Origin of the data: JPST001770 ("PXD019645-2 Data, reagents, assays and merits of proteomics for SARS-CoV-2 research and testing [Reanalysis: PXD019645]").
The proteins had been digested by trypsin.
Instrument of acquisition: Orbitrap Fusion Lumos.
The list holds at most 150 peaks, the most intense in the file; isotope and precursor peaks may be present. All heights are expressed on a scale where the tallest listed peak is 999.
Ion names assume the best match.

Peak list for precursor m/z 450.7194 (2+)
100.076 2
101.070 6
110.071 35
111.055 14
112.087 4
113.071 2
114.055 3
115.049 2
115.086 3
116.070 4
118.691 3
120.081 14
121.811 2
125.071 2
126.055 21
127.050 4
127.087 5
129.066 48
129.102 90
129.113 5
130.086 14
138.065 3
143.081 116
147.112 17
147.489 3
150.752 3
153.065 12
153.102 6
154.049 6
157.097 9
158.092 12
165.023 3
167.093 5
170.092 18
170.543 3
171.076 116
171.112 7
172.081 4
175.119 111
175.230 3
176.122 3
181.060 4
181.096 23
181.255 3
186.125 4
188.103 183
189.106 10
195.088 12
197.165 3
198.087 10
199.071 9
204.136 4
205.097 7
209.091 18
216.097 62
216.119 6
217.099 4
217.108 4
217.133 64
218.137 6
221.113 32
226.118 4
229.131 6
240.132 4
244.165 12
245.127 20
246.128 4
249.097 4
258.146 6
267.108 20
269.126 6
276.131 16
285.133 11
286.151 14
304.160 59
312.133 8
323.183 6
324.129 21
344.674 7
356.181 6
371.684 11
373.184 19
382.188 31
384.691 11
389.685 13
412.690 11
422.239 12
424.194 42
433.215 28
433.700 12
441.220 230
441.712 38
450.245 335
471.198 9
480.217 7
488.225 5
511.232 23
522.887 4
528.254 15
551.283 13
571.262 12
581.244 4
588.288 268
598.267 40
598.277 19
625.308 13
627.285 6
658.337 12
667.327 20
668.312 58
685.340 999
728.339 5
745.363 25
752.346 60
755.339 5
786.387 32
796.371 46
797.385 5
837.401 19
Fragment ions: 110.071: imm(H), 112.087: imm(R-17), 120.081: imm(F), 129.113: imm(R), 158.092: y1-17, 175.119: y1, 176.122: y1 13C, 188.103: a2, 189.106: a2 13C, 198.087: b2-18, 199.071: b2-17, 216.097: b2, 217.099: b2 13C, 217.133: int. PF-28, 218.137: int. PF-28 13C, 245.127: int. PF, 246.128: int. PF 13C, 249.097: int. HE-18, 267.108: int. HE, 285.133: int. FH, 286.151: y2-18, 304.160: y2, 382.188: int. PFH, 384.691: y6-18^2, 424.194: y3-17, 441.220: y3, 441.712: p-18^2, 511.232: int. PFHE, 571.262: y4-17, 588.288: y4, 667.327: y5-18, 668.312: y5-17, 685.340: y5, 786.387: y6
Sequence: NTPFHER
Assignment confidence: confident
Modifications: none
Monoisotopic mass: 899.4250 Da
Precursor mass error: -0.8 ppm
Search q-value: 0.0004
Neutral mass: 899.424 Da
Stretches of unproven order: none